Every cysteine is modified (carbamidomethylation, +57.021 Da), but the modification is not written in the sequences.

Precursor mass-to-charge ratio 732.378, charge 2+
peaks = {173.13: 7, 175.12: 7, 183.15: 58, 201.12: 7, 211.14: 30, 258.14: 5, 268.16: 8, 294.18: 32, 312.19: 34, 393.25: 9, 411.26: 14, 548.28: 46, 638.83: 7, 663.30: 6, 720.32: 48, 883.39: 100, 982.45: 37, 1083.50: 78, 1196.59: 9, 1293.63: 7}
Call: GIPLTVYGDGSQTR (secure, 99%)
Elemental formula: C63H102N18O22
Monoisotopic mass: 1462.7416 Da
Share of listed intensity explained: 96%
Cleavages seen: 9 of 13
Neutral mass: 1462.741 Da
Residues the ladder does not order: G1-I2, G10-T13
Peaks accounted for: 883.39: y8, 1083.50: y10, 183.15: internal IP-CO, 720.32: y7, 548.28: y5, 982.45: y9, 312.19: internal PLT, 294.18: internal PLT-H2O, 211.14: internal IP, 411.26: internal PLTV, 1196.59: y11, 268.16: b3, 173.13: internal TV-CO, 175.12: y1, 201.12: internal TV, 1293.63: y12, 663.30: y6

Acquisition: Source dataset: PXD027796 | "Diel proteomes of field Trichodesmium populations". Sample details: organism: Trichodesmium; material: colonies of mixed morphology; setting: open ocean surface, subtropical Atlantic; extract: SDS protein extract, tryptic digest. Protein digestion was performed with trypsin. These spectra were measured on Q Exactive HF.